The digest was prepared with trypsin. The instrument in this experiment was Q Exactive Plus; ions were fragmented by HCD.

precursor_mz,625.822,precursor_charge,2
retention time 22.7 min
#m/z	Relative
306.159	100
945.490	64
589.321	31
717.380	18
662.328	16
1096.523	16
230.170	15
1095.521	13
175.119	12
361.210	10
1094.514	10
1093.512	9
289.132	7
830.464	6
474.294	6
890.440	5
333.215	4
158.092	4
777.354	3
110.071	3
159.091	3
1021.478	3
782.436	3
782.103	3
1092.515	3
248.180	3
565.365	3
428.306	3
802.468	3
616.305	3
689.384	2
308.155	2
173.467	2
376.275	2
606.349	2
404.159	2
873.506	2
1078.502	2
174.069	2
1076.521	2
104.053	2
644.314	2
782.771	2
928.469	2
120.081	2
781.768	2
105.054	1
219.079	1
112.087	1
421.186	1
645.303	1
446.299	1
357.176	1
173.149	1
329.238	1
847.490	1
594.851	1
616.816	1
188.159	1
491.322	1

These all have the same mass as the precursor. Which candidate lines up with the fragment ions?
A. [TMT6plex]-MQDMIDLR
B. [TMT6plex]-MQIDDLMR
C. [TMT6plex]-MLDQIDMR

It's C: [TMT6plex]-MLDQIDMR. Matched b and y ions stand at 4 for A, 7 for B and 13 for C.

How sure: 0.99
Assignments: y2 = 306.159, b6 = 945.490, b3 = 589.321, b4 = 717.380, y5 = 662.328, tag ion = 230.170, y1 = 175.119, b1 = 361.210, y2-NH3 = 289.132, b5 = 830.464, b2 = 474.294, y7 = 890.440, a1 = 333.215, y1-NH3 = 158.092, y6 = 777.354, a5 = 802.468, a4 = 689.384, y3-NH3 = 404.159, b7 = 1076.521, imm M = 104.053, y5-H2O = 644.314, b6-NH3 = 928.469, imm R-NH3 = 112.087, y3 = 421.186, y5-NH3 = 645.303, a2 = 446.299, internal-LDQ = 357.176, parent-H2O(2+) = 616.816